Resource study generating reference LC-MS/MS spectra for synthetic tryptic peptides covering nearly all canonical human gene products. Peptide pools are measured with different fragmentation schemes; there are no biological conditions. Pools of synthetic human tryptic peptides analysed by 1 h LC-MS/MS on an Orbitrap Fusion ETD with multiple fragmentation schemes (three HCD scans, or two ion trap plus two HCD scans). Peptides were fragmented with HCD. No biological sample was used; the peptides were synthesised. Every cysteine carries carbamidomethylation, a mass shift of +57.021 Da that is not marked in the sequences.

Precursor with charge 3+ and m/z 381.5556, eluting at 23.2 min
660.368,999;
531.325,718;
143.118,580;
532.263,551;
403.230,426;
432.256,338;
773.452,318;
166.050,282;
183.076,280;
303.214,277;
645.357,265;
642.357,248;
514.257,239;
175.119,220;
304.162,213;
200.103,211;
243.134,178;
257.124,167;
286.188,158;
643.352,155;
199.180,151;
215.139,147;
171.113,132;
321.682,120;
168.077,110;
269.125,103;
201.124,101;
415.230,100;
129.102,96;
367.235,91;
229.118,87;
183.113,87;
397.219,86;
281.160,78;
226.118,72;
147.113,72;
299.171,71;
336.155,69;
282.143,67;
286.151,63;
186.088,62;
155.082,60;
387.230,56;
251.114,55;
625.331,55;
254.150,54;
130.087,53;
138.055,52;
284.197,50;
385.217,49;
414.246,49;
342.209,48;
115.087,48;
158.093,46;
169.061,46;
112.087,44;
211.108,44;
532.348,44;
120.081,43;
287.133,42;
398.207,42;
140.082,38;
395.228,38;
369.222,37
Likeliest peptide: AQGLIEVERK 99%
Mods: none
Formula: C49H87N15O16
Mass error: -0.5 ppm
Bond coverage: 8 of 9
Order not fixed by the main ion series: A1-Q2
Fragment annotation:
147.113: y1
303.214: y2
432.256: y3
531.325: y4
660.368: y5
773.452: y6
387.230: y6++
200.103: b2
257.124: b3
129.102: y1-H2O
130.087: y1-NH3
286.188: y2-NH3
414.246: y3-H2O
415.230: y3-NH3
642.357: y5-H2O
321.682: y5-H2O++
183.076: b2-NH3
143.118: internal-GL-CO
158.093: internal-QG-CO
171.113: internal-GL
186.088: internal-QG
201.124: internal-EV-CO
211.108: internal-EV-H2O
215.139: internal-IE-CO
229.118: internal-EV
243.134: internal-IE
284.197: internal-GLI
286.151: internal-ER
299.171: internal-QGL
385.217: internal-VER
112.087: Imm-R-NH3